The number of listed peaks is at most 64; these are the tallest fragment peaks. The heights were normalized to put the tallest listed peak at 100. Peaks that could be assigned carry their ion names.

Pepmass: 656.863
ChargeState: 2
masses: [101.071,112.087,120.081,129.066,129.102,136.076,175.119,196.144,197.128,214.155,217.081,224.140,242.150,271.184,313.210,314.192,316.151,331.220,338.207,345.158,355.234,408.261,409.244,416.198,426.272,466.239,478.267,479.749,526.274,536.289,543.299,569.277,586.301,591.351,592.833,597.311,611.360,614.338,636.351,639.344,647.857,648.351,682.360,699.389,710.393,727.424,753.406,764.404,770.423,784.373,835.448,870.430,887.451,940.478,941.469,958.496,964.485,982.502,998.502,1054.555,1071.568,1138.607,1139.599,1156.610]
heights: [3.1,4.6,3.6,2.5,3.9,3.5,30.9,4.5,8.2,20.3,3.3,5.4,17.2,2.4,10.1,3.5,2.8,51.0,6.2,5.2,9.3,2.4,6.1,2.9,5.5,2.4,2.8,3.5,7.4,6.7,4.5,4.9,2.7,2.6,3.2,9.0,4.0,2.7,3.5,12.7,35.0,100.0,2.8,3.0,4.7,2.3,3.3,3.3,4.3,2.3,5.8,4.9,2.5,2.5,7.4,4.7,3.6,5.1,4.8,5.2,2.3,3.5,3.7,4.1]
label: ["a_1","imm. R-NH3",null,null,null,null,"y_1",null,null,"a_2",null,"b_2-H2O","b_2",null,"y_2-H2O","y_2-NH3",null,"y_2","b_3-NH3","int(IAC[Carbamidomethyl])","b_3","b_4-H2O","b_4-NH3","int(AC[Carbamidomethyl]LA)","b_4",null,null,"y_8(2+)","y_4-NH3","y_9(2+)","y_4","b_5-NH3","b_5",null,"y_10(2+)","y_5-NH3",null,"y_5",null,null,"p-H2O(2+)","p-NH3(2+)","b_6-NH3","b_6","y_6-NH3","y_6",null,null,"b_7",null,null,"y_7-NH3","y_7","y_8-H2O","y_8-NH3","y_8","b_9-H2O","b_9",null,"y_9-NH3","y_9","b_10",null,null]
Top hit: QLIAC[Carbamidomethyl]LAPDRR, secure, 99%
Chemical formula: C55H97N19O16S
Monoisotopic mass: 1311.7081 Da
Intensity explained: 82%
Bonds covered: 9 of 10
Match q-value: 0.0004
From protein: OmpA family protein (C7S16_1638, A0AAW9CX88)
Residues: 195-205
Organism: Burkholderia thailandensis
Order taken from the database: P8-D9

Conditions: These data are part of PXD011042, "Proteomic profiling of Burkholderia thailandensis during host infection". Species listed for the study: Homo sapiens and Burkholderia thailandensis. Click reaction with biotin-alkyne and streptavidin enrichment; short SDS-PAGE lane cut into 10 bands, in-gel trypsin digestion; nanoLC C18 coupled to Q Exactive, data-dependent top-15, label-free spectral counting. Sample details: extract: total lysate (input); fraction: gel band 10. The protein sample was treated with trypsin for digestion. The measurements were made on Q Exactive.